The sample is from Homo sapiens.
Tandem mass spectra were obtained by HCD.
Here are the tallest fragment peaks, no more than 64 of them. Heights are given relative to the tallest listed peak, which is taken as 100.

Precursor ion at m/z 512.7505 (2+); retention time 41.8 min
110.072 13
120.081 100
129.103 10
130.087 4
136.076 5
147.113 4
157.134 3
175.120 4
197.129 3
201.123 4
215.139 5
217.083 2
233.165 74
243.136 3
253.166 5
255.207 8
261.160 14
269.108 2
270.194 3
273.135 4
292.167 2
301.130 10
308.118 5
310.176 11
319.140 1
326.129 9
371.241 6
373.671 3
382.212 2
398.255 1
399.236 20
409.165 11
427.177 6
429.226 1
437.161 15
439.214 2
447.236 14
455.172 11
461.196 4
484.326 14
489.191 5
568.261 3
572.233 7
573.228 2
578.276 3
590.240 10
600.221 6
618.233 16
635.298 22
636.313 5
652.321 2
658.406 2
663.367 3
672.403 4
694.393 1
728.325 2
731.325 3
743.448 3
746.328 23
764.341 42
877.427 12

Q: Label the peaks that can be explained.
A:
y1: 147.113
y2: 310.176
y3: 447.236
y5: 635.298
y6: 764.341
y7: 877.427
y7^2+: 439.214
b2: 261.160
y1-H2O: 129.103
y1-NH3: 130.087
y2-H2O: 292.167
y3-H2O: 429.226
y6-H2O: 746.328
y6-H2O^2+: 373.671
a2: 233.165
int. LE-CO: 215.139
int. LE: 243.136
int. MH: 269.108
int. HY-CO: 273.135
int. HY: 301.130
int. GMH: 326.129
int. EGMH: 455.172
int. GMHY: 489.191
imm(H): 110.072
imm(F): 120.081
imm(Y): 136.076

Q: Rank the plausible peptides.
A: FLEGMHYK [almost certain, 99%]

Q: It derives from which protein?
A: Rab5 GDP/GTP exchange factor (RABGEF1, Q9UJ41), residues 163 to 170.

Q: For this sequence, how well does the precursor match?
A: Theoretical m/z = 512.7497, thus error = +1.6 ppm.